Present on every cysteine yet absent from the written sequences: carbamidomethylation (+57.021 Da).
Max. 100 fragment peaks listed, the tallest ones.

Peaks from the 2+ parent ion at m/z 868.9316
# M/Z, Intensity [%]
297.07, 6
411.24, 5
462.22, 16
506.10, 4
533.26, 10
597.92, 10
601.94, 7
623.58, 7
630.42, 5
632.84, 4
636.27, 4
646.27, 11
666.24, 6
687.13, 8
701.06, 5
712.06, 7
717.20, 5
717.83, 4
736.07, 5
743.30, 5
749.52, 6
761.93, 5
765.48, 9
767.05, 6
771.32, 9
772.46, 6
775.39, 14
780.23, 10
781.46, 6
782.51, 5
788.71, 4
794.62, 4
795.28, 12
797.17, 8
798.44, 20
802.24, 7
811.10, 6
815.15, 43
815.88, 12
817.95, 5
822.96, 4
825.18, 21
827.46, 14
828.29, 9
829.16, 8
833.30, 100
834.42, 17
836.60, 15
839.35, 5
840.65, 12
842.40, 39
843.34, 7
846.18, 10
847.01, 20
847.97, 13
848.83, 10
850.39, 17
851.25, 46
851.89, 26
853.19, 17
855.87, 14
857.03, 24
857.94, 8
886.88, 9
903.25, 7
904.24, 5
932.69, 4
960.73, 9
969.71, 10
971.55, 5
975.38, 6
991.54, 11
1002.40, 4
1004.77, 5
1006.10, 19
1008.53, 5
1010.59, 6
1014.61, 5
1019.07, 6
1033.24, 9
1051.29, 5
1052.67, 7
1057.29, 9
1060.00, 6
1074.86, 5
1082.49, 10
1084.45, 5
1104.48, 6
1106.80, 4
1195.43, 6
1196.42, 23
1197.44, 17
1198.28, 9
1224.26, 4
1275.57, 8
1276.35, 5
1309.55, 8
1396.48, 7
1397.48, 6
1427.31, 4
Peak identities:
| m/z | ion |
|---|---|
| 833.30 | b7 |
| 1196.42 | y10 |
| 1197.44 | y10 13C |
| 834.42 | b7 13C |
| 462.22 | y4 |
| 775.39 | y7 |
| 646.27 | y6 |
| 533.26 | y5 |
| 1033.24 | y9 |
| 1309.55 | y11 |
| 1275.57 | b11 |
| 1396.48 | y12 |
| 1397.48 | y12 13C |
| 411.24 | b4-NH3 |
Peptide: INLSLYEEELADAEK, probability 0.99
Formula: C76H121N17O29
Monoisotopic mass: 1735.8516 Da
Error: -1.7 ppm
Matched intensity: 24%
Backbone bonds with an ion: 9 of 14
From protein: AAA+ ATPase domain-containing protein (PMACD_LOCUS3032, A0A821NVF4)
Location: 310-324
Measured neutral mass: 1735.849 Da
Residues whose order the peaks leave open: I1-L3, D12-K15

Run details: The specimen is from Pieris rapae rapae. Recorded for this sample: health: wild-caught adult male. Protease for the digest: trypsin. Instrument and fragmentation method: Orbitrap Fusion Lumos, CID. Fragment m/z values are accurate only to about 0.5.